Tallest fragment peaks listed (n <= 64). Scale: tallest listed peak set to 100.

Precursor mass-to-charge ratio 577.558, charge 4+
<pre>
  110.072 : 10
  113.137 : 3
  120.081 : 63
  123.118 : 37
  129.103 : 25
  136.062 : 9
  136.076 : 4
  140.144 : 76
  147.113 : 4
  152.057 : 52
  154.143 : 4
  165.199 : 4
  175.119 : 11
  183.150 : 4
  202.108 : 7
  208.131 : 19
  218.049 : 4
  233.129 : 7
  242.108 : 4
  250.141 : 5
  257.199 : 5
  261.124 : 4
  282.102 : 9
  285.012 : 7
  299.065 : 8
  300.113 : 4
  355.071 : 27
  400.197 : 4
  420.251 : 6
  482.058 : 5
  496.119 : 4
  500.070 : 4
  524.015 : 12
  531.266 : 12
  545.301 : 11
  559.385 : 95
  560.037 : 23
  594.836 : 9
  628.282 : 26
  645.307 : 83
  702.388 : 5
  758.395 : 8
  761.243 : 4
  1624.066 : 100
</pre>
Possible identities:
#1 KKPYLTTEQVVDFINNNQR (90%)
Modifications: none | Formula: C102H163N29O32 | Backbone bonds with an ion: 7 of 18 | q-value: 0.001 | Measured neutral mass: 2306.203 Da | Residues whose order the peaks leave open: P3-Q9, V11-F13, N16-Q18
Peak labels:
y5	645.307
imm. F	120.081
y5-NH3	628.282
b2^2	129.103
y4	531.266
b9^2	545.301
y1	175.119
b10^2	594.836
y6	758.395
b2	257.199
y3-NH3	400.197
imm. Y	136.076

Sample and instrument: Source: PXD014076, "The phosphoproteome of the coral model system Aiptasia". The analysed material came from Exaiptasia diaphana. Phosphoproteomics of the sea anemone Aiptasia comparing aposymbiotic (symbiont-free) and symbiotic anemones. Experimental condition: material: whole anemones; extract: TiO2 phosphopeptide enrichment after high pH fractionation. Proteolysis: trypsin. Note that fragments of known charge are reported as if singly charged.